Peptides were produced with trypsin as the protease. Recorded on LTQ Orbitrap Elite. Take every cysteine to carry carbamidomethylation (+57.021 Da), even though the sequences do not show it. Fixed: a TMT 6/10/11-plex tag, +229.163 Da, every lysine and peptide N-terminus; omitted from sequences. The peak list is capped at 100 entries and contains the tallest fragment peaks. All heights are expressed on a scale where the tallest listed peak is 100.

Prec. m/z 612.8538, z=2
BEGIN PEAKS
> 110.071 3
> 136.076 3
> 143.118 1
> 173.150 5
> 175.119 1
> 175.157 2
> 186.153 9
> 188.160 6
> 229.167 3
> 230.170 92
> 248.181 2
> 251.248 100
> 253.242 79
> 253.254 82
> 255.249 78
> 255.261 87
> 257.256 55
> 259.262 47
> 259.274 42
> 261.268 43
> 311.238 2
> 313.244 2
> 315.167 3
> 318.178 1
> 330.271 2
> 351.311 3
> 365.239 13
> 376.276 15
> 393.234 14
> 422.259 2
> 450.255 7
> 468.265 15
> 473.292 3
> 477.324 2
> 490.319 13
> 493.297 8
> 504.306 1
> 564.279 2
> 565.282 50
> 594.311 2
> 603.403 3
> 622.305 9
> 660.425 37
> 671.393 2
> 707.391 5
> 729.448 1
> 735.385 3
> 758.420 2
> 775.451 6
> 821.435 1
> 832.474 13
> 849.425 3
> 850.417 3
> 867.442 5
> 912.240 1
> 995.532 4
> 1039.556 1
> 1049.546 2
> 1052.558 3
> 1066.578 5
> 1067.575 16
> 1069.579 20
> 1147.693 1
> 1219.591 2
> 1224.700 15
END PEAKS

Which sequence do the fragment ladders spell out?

Taking the precursor at m/z 612.8538 with its charge of 2+, we get a neutral mass of 1223.693 Da.

y ions, from the C-terminus, starting at water plus a proton (19.018):
y1 376.276: +357.258 = K(+229.16)
y2 490.319: +114.043 = N
y3 603.403: +113.084 = L/I
y4 660.425: +57.022 = G
y5 775.451: +115.026 = a gap consistent with D
y6 832.474: +57.023 = G
Remaining mass between the last y ion and MH+: 392.23 = Y with the terminal +229.16

b series, read from the N-terminus, starting from a proton (1.007):
b1 393.234: +392.227 = Y with the terminal +229.16
b2 450.255: +57.021 = G
b3 565.282: +115.027 = a gap consistent with D
b4 622.305: +57.023 = G
b5 735.385: +113.080 = L/I
b6 849.425: +114.040 = N
End of the b ladder to MH+ - H2O: 357.26 = K(+229.16)

Putting the steps together: YG[gap 115.027]GLNK. This is not a full sequence. L stands for leucine or isoleucine, which have the same mass.

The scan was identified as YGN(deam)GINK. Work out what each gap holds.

- N(deam): calculated 115.027, observed 115.027
Peptide mass: 1223.692 Da (calculated).

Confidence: firm
Peak identities: Imm-Y 136.076 | tag ion 230.170 | a1 365.239 | y1 376.276 | b1 393.234 | a2 422.259 | b2 450.255 | y2-NH3 473.292 | y2 490.319 | b3 565.282 | a4 594.311 | y3 603.403 | b4 622.305 | y4 660.425 | a5 707.391 | b5 735.385 | y5-NH3 758.420 | y5 775.451 | a6 821.435 | y6 832.474 | b6 849.425 | parent 1224.700